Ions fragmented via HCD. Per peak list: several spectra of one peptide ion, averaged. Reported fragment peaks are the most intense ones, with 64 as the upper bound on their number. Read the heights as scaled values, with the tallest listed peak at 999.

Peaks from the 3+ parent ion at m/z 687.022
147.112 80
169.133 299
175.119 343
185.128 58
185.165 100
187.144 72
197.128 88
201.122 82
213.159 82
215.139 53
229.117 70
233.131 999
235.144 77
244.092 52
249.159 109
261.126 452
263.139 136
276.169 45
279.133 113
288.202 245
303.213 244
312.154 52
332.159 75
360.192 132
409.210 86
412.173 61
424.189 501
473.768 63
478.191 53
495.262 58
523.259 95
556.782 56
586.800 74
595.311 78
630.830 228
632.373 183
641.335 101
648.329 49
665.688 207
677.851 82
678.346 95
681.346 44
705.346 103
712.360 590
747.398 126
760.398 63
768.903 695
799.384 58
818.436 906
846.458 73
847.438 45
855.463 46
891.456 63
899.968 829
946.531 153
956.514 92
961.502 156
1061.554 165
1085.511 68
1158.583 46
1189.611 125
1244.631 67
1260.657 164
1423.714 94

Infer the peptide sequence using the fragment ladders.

The neutral mass of the precursor (m/z 687.022, 3+) is 2058.044 Da.

y ladder as read from the C-terminus, with water plus a proton (19.018) as the base:
y1 175.119: +156.101 = R
y2 303.213: +128.094 = K
y 632.373: +329.160 = a gap, left open
y 747.398: +115.025 = D
y 818.436: +71.038 = A
y 946.531: +128.095 = K
y 1061.554: +115.023 = D
y 1189.611: +128.057 = Q
y 1260.657: +71.046 = A
y 1423.714: +163.057 = Y
Last y ion to MH+: 635.34 = a gap, left open

Beginning at a proton (1.007), read the b ions from the N-terminus:
b2 261.126: +260.119 = tentatively L/I + M(+15.99), or P + Y, order unknown
b3 424.189: +163.063 = Y
b4 523.259: +99.070 = V

Across the two ladders, b 523.259 to the complement of y 1423.714: 113.09 = L/I

Reading, N- to C-terminus: [gap 260.119]YVLYAQDKAD[gap 329.160]KR (unresolved stretches are given as masses). Mass does not tell L from I, so L stands for either.

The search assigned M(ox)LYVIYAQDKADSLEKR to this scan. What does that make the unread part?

- M(ox)L: calculated 260.119, observed 260.119
- SLE: calculated 329.159, observed 329.160
Whole peptide: calculated 2058.046 Da, measured 2058.044.

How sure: 0.99
Matched peaks:
233.131: a_2
818.436: y_7
899.968: y_15++
768.903: y_13++
712.360: y_12++
424.189: b_3
261.126: b_2
175.119: y_1
303.213: y_2
630.830: y_11++
665.688: precursor-CH4SO+++
632.373: y_5
1061.554: y_9
1260.657: y_11
946.531: y_8
263.139: internal YV
360.192: b_3-CH4SO
747.398: y_6
1189.611: y_10
705.346: b_12-H2O++
185.165: internal VI-CO
523.259: b_4
1423.714: y_12
956.514: y_16++
197.128: b_2-CH4SO
201.122: internal SL
213.159: internal VI
595.311: y_10++
235.144: internal YV-CO
586.800: y_10-NH3++
891.456: y_15-NH3++
473.768: y_8++
495.262: a_4
478.191: internal YAQD
244.092: internal QD
681.346: precursor-NH3+++